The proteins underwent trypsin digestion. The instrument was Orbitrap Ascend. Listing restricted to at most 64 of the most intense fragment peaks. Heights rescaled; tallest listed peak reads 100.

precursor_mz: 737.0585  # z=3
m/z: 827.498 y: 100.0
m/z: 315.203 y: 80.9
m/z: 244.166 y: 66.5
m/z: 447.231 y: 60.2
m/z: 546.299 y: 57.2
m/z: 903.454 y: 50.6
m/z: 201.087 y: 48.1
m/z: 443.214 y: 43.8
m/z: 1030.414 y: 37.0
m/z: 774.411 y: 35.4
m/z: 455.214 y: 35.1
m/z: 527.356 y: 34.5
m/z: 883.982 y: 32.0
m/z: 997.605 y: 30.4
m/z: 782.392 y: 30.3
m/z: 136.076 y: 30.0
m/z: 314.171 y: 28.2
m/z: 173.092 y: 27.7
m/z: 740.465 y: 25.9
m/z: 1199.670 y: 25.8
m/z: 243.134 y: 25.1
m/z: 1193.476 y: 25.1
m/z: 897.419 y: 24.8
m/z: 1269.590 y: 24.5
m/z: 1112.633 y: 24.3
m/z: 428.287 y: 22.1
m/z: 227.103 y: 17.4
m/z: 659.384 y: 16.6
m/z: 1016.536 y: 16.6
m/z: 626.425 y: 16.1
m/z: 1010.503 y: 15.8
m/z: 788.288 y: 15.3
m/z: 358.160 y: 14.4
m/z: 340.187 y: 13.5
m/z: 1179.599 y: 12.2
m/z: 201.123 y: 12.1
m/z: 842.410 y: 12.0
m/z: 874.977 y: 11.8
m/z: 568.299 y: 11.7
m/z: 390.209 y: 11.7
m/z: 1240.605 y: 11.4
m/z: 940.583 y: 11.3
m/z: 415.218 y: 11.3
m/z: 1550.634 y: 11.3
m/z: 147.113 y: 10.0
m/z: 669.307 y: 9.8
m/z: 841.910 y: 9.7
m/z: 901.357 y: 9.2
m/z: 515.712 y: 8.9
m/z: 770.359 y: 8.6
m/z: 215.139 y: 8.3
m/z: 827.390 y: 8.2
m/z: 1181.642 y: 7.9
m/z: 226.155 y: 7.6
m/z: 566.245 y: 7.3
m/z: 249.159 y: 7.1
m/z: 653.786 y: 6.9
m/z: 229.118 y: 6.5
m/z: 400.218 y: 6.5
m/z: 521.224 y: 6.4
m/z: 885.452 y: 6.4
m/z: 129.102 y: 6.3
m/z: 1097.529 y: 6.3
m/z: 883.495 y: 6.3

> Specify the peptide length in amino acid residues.
Peptide length = 21 residues.

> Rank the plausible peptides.
AEIEPEIDLSN[+0.9840]GLSNVVIAPK
Est. probability: 99%

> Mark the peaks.
- 827.498: y8
- 315.203: y3
- 244.166: y2
- 201.087: b2
- 443.214: b4
- 455.214: PEID internal
- 527.356: y5
- 883.982: y17++
- 997.605: y10
- 782.392: b7
- 314.171: b3
- 173.092: a2
- 740.465: y7
- 1199.670: y12
- 243.134: EI internal
- 897.419: b8
- 1269.590: b12
- 1112.633: y11
- 428.287: y4
- 227.103: EP internal
- 626.425: y6
- 1010.503: b9
- 358.160: EID internal
- 340.187: IEP internal
- 201.123: LS internal
- 874.977: y17-H2O++
- 568.299: PEIDL internal
- 940.583: y9
- 415.218: a4
- 147.113: y1
- 669.307: b6
- 215.139: EI-CO internal
- 1181.642: y12-H2O
- 226.155: y2-H2O
- 229.118: ID internal
- 400.218: SNVV internal
- 129.102: y1-H2O
- 1097.529: b10

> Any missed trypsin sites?
No.

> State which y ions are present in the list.
y1, y2, y3, y4, y5, y6, y7, y8, y9, y10, y11, y12 and y17.